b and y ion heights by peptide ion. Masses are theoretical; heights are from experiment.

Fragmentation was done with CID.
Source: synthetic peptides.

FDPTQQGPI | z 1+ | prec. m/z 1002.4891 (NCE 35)
414.235   70 y4 / 542.293   60 y5 / 589.262   110 b5 / 643.341   10 y6
717.320   619 b6 / 740.394   999 y7 / 774.342   519 b7 / 855.421   20 y8
871.394   50 b8

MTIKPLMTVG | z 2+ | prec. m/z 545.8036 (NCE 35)
175.108   47 y2 / 233.095   62 b2 / 276.155   47 y3 / 286.167   94 b5++
346.180   31 b3 / 407.196   62 y4 / 408.230   31 b7++ / 429.760   31 y8++
458.753   281 b8++ / 474.274   94 b4 / 480.283   16 y9++ / 508.288   999 b9++
520.280   47 y5 / 617.333   78 y6 / 684.411   47 b6 / 745.428   62 y7
815.452   187 b7 / 858.512   140 y8 / 916.499   468 b8 / 959.559   31 y9

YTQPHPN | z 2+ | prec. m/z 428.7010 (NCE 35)
230.114   190 y2 / 265.118   559 b2 / 296.646   90 y5++ / 347.169   60 y6++
362.674   30 b6++ / 367.172   90 y3 / 393.177   170 b3 / 464.225   999 y4
592.284   909 y5 / 627.289   90 b5 / 693.331   150 y6

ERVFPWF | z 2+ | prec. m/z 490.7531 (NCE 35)
166.086   420 y1 / 286.151   20 b2 / 315.174   50 b5++ / 352.166   80 y2
385.219   70 b3 / 408.214   470 b6++ / 426.232   30 y6++ / 449.218   879 y3
532.288   919 b4 / 596.287   30 y4 / 629.341   90 b5 / 695.355   30 y5
815.420   999 b6

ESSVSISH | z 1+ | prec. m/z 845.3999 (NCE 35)
243.109   241 y2 / 304.114   207 b3 / 356.193   379 y3 / 403.182   792 b4
443.225   999 y4 / 490.214   758 b5 / 542.293   172 y5 / 603.298   103 b6
629.325   138 y6 / 690.330   896 b7 / 716.357   379 y7